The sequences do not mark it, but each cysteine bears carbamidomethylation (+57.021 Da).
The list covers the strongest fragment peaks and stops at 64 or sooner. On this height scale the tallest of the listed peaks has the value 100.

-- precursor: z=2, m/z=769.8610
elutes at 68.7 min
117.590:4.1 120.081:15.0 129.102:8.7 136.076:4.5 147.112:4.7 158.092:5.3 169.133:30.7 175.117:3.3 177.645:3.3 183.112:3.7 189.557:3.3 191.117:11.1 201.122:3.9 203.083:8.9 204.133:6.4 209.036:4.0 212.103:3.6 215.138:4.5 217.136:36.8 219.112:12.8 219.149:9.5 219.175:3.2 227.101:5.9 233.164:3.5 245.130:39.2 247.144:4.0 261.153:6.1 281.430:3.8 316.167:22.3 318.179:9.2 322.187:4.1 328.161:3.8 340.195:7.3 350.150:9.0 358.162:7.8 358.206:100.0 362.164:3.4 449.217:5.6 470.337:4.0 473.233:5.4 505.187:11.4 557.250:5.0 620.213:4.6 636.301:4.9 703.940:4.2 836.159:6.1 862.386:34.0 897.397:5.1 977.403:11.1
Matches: {"IMAFVDPEYDPGGK": "99%"}
Calculated monoisotopic mass: 1537.7123 Da; Matched intensity: 76%; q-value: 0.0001; Protein match: Peptidoglycan glycosyltransferase RodA (mrdB, A0A0K2G9N1); Location: 216-229; Protein's organism: Nitrospira moscoviensis; Measured neutral mass: 1537.707 Da; Order not fixed by the main ion series: I1-M2, F4-V5, P7-E8
Labelled peaks: 120.081 -> imm. F, 129.102 -> y1-H2O, 136.076 -> imm. Y, 147.112 -> y1, 191.117 -> internal AF-CO, 203.083 -> internal MA, 204.133 -> y2, 212.103 -> internal PGG, 217.136 -> a2, 219.112 -> internal AF, 219.149 -> internal FV-CO, 227.101 -> internal PE, 245.130 -> b2, 247.144 -> internal FV, 261.153 -> y3, 316.167 -> b3, 318.179 -> internal AFV, 340.195 -> y4-H2O, 350.150 -> internal MAF, 358.206 -> y4, 449.217 -> internal MAFV, 473.233 -> y5, 505.187 -> internal DPEY, 636.301 -> y6, 862.386 -> y8, 977.403 -> y9

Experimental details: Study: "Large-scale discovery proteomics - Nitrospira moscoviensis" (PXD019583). Taxonomy: Nitrospira moscoviensis. Cleavage enzyme: trypsin. Instrument for these spectra: Q Exactive.